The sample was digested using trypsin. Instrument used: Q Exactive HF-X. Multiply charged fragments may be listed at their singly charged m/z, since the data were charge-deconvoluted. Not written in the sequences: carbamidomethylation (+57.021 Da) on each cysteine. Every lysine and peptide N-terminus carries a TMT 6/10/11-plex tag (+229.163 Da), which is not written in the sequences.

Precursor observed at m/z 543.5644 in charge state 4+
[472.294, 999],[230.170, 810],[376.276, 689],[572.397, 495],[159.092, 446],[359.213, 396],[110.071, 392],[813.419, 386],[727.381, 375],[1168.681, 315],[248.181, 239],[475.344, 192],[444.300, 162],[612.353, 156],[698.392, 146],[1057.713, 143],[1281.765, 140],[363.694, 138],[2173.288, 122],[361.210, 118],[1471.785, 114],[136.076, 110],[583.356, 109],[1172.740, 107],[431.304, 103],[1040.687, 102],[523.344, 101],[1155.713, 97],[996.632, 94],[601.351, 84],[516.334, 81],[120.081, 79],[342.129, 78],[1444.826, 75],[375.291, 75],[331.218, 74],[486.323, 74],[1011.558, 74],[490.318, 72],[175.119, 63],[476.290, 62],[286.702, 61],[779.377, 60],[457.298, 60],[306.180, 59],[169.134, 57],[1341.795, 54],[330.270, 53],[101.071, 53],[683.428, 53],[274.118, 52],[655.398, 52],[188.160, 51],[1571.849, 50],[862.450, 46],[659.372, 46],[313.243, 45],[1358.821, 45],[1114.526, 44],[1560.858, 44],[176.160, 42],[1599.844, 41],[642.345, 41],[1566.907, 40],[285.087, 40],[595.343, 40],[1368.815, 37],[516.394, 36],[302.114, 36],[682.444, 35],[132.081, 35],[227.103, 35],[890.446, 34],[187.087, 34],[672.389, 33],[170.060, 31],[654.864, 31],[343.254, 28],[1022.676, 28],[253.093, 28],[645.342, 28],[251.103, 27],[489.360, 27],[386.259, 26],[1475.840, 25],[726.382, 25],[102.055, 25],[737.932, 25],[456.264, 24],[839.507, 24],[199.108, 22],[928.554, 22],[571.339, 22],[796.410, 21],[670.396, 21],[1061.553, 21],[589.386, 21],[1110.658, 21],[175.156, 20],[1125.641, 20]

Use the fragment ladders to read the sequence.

Precursor neutral mass is 2170.228 Da (m/z 543.5644, charge state 4+).

y ladder as read from the C-terminus, with water plus a proton (19.018) as the base:
y1 376.276: +357.258 = K(+229.16)
y2 475.344: +99.068 = V
y3 572.397: +97.053 = P
y5 1057.713: +485.316 = a mass that would fit K(+229.16) + Q
y6 1172.740: +115.027 = D
y7 1358.821: +186.081 = W
Final y -> MH+: 812.41 = a stretch of undetermined residues

From the N-terminus, the b series, with one proton (1.007) as its origin:
b1 359.213: +358.206 = E with the terminal +229.16
b2 472.294: +113.081 = L/I
b4 698.392: +226.098 = a mass that would fit E + P
b5 813.419: +115.027 = D
b7 1114.526: +301.107 = a mass that would fit D + W
b8 1471.785: +357.259 = K(+229.16)
b9 1599.844: +128.059 = Q
Gap between the last b ion and the whole peptide (MH+, less water): 553.38 = a stretch of undetermined residues

That gives EL{226.098}DWDKQPVK; these steps do not settle the rest. L = Leu or Ile.

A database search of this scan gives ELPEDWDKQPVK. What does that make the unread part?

- PE: calculated 226.095, observed 226.098
Total: 2170.224 Da calculated, 2170.228 Da from the precursor.

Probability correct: 0.99
Fragment matches: 101.071 (immonium Q); 102.055 (immonium E); 159.092 (immonium W); 199.108 (PE-28 internal); 227.103 (PE internal); 230.170 (whole tag); 274.118 (DW-28 internal); 286.702 (y3^2); 302.114 (DW internal); 331.218 (a1); 342.129 (PED internal); 359.213 (b1); 376.276 (y1); 444.300 (a2); 472.294 (b2); 475.344 (y2); 486.323 (KQ internal); 572.397 (y3); 601.351 (DKQ internal); 659.372 (WDK internal); 670.396 (a4); 682.444 (y4-18); 683.428 (y4-17); 698.392 (b4); 813.419 (b5); 1040.687 (y5-17); 1057.713 (y5); 1114.526 (b7); 1155.713 (y6-17); 1172.740 (y6); 1341.795 (y7-17); 1358.821 (y7); 1471.785 (b8); 1571.849 (a9); 1599.844 (b9)